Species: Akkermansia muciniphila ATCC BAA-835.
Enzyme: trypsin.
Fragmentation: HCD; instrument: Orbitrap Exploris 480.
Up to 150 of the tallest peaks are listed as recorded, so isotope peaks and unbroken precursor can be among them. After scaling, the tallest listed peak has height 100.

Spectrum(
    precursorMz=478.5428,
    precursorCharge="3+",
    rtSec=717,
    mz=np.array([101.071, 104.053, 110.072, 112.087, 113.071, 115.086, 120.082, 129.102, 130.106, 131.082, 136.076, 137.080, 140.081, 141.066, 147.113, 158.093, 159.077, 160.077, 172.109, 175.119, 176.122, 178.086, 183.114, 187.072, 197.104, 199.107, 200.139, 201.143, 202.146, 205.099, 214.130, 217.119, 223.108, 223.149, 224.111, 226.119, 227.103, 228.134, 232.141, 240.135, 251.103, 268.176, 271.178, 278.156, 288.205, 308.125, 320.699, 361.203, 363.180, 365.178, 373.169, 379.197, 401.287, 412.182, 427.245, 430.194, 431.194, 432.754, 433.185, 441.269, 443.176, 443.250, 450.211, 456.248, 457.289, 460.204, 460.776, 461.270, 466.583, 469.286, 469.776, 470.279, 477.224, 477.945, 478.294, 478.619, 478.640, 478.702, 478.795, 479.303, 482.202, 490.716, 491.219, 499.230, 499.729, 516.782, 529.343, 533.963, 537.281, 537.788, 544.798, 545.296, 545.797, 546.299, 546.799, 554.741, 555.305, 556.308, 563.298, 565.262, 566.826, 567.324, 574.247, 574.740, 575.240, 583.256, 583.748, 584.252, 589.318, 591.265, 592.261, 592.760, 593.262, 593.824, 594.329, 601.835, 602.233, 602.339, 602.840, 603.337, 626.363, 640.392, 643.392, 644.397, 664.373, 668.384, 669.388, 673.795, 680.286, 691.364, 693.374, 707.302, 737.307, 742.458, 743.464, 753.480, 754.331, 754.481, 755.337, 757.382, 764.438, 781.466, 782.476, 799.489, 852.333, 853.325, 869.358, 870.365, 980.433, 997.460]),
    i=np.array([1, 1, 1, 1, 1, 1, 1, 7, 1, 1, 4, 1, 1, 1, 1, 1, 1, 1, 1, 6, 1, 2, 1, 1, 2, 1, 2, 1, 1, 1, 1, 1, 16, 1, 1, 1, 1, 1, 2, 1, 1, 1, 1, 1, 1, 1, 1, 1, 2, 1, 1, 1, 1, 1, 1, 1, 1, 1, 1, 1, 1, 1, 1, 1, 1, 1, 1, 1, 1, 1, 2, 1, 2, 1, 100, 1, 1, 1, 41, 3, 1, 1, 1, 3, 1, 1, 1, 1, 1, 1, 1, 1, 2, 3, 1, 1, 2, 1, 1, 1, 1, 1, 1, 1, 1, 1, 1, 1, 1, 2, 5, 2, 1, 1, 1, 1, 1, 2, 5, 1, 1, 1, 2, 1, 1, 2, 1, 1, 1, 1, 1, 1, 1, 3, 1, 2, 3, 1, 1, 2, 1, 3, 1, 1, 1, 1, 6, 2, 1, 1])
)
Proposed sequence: SYGEKDYNNMGR 99%
Modifications: none | Formula: C59H88N18O22S | Calculated mass: 1432.6041 Da | Precursor mass error: +1.7 ppm | Bond coverage: 10 of 11 | Source protein: Uncharacterized protein (Amuc_1599, B2ULN2) | Protein positions: 50-61 | Organism: Akkermansia muciniphila | Order not fixed by the main ion series: none
Ion assignments:
104.053: Imm-M
112.087: Imm-R-NH3
136.076: Imm-Y
137.080: Imm-Y isotope
158.093: y1-NH3
159.077: GE-CO internal
175.119: y1
176.122: y1 isotope
187.072: GE internal
223.108: a2
224.111: a2 isotope
232.141: y2
251.103: b2
308.125: b3
363.180: y3
373.169: EKD internal
430.194: GEKD internal
431.194: GEKD internal isotope
490.716: y8-NH3++
491.219: y8-NH3++ isotope
499.230: y8++
499.729: y8++ isotope
554.741: y9-H2O++
565.262: b5
583.256: y10-H2O++
583.748: y10-NH3++
584.252: y10-NH3++ isotope
591.265: y5
592.261: y10++
592.760: y10++ isotope
593.262: y10++ 2nd isotope
673.795: y11++
680.286: b6
737.307: y6-NH3
754.331: y6
755.337: y6 isotope
852.333: y7-NH3
869.358: y7
870.365: y7 isotope
980.433: y8-NH3
997.460: y8
Probably mixed in: GRVNQLIR, charge 2, m/z 478.29; its peaks: b2 214.130, y2 288.205, y3 401.287, b4 427.245, y4 529.343, y5 643.392, b6 668.384, y6 742.458, b7 781.466